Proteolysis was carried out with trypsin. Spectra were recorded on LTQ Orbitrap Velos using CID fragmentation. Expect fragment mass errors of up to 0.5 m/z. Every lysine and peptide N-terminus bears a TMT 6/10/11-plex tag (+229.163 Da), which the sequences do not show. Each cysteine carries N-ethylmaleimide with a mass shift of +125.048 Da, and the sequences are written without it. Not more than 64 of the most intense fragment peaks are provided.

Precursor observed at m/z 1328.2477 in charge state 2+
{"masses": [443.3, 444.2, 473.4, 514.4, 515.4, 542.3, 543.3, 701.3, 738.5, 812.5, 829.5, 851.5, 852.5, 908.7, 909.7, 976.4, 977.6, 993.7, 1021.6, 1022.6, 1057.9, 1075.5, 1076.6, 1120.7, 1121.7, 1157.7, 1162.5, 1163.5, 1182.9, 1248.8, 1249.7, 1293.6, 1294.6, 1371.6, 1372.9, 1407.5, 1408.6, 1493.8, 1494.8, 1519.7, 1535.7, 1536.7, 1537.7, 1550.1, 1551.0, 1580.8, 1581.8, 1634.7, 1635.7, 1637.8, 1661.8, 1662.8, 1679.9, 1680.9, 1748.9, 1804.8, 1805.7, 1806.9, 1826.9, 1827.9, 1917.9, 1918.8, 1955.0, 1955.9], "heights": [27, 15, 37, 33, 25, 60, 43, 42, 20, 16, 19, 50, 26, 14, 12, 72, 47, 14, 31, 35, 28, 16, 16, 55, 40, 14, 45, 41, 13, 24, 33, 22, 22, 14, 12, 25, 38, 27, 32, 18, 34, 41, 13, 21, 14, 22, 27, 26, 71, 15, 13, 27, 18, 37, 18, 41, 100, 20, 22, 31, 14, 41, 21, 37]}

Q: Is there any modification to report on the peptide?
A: The answer is no.

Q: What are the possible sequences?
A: {"VNVPVLGLVQNMSVFQCPK": "99%"}

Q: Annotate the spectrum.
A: 443.3 is b2 | 473.4 is y2 | 514.4 is a3 | 542.3 is b3 | 701.3 is y3 | 738.5 is b5 | 829.5 is y4 | 851.5 is b6 | 852.5 is b6 isotope | 908.7 is b7 | 976.4 is y5 | 977.6 is y5 isotope | 993.7 is a8 | 1021.6 is b8 | 1075.5 is y6 | 1120.7 is b9 | 1121.7 is b9 isotope | 1162.5 is y7 | 1163.5 is y7 isotope | 1248.8 is b10 | 1293.6 is y8 | 1294.6 is y8 isotope | 1407.5 is y9 | 1493.8 is b12 | 1494.8 is b12 isotope | 1535.7 is y10 | 1580.8 is b13 | 1634.7 is y11 | 1661.8 is b14-H2O | 1662.8 is b14-NH3 | 1679.9 is b14 | 1804.8 is y13 | 1826.9 is b15 | 1827.9 is b15 isotope | 1917.9 is y14 | 1955.0 is b16

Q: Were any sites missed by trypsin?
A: No missed cleavages.

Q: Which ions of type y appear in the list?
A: y2, y3, y4, y5, y6, y7, y8, y9, y10, y11, y13 and y14.